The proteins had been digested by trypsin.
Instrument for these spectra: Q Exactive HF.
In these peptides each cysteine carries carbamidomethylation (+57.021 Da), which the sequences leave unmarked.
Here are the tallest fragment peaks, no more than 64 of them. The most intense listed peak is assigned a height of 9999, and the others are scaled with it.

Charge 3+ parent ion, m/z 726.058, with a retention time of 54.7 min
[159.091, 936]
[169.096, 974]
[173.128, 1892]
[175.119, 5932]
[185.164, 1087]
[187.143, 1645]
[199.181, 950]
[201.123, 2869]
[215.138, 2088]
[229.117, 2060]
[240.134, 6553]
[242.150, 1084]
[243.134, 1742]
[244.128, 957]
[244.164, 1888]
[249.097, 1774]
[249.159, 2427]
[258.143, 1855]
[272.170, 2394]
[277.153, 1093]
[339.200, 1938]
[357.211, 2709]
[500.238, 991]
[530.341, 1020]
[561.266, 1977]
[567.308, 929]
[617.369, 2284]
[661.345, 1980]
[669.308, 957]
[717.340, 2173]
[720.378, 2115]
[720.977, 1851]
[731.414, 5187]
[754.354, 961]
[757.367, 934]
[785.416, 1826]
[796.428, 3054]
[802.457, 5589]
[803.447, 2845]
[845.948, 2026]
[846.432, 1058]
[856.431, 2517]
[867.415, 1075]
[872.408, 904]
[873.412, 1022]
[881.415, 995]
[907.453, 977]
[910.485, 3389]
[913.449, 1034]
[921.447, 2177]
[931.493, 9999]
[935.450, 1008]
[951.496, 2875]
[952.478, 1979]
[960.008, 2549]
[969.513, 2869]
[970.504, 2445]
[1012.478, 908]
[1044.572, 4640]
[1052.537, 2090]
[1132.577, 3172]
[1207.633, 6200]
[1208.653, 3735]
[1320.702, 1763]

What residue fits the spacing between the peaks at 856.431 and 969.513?
Subtraction gives 113.082, which matches the residue mass of leucine or isoleucine (L/I) (113.084).

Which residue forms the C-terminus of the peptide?
R, that is, arginine.

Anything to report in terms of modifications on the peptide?
Modifications to report: none.

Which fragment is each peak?
y1 +R 175.12, y5 530.34, y6 +S 617.37, y7 +N 731.41, y8 +A 802.46, y9 +E 931.49, y10 +I 1044.57, y11 +Y 1207.63, y12 +I 1320.70, y15^2 +GDV 796.43, y16^2 +V 845.95, y17^2 +E 910.49, y18^2 +V 960.01, b2 +EK 258.14, b3 +V 357.21, b7 757.37, b8 +V 856.43, b9 +I 969.51, b10 +Y 1132.58, y8-17 785.42, b2-18 240.13, b3-18 339.20, b5-18 567.31, b9-18 951.50, b9-17 952.48, parent-17^3 720.38, int(VE-28) 201.12, int(IE-28) 215.14, int(VE) 229.12, int(IE) 243.13, int(IY-28) 249.16, int(IY) 277.15

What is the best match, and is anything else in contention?
EKVEVGDVIYIEANSGAVKR
Confidence in the match: high, 99%
Close rivals: -

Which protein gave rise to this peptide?
RuvB-like helicase (A0A7M7QZV2), residues 183 to 202.